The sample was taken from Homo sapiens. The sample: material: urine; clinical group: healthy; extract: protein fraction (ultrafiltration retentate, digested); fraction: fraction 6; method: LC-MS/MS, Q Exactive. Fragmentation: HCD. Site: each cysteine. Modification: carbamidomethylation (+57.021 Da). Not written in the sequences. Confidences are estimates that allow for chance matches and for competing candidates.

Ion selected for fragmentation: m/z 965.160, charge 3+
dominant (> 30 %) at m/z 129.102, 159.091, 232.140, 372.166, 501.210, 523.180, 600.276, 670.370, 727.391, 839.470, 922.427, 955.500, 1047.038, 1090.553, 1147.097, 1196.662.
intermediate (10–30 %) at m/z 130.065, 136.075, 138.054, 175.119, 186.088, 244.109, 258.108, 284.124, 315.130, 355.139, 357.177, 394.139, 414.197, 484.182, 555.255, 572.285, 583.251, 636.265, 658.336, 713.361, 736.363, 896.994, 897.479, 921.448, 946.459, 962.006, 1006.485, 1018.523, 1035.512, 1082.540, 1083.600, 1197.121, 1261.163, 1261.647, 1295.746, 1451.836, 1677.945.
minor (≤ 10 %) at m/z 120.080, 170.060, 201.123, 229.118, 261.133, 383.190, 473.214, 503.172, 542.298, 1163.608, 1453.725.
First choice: WGQEVISGNEDPEGVVLKDLGPPMVAR isolated at M+1 (90%)
Mods: none
Elemental formula: C127H202N34O41S
Share of listed intensity explained: 66%
Cleavages seen: 16 of 26
Species: Homo sapiens
Stretches of unproven order: W1-G2, N9-E10, P12-E13, G14-V15, V16-L17, D19-L20, P22-A26
Identified fragments: 175.119 -> y1+, 670.370 -> y6+, 727.391 -> y7+, 955.500 -> y9+, 1083.600 -> y10+, 542.298 -> y10++, 1295.746 -> y12+, 1451.836 -> y14+, 1677.945 -> y16+, 839.470 -> y16++, 896.994 -> y17++, 1018.523 -> y19++, 1047.038 -> y20++, 1090.553 -> y21++, 1147.097 -> y22++, 1261.163 -> y24++, 244.109 -> b2+, 372.166 -> b3+, 501.210 -> b4+, 600.276 -> b5+, 713.361 -> b6+, 355.139 -> b3-NH3+, 484.182 -> b4-NH3+, 583.251 -> b5-NH3+, 473.214 -> a4+, 572.285 -> a5+, 186.088 -> internal GQ, 201.123 -> internal IS, 229.118 -> internal EV, 258.108 -> internal QE, 284.124 -> internal PEG, 315.130 -> internal GQE, 357.177 -> internal QEV, 383.190 -> internal PEGV, 414.197 -> internal GQEV, 159.091 -> immonium W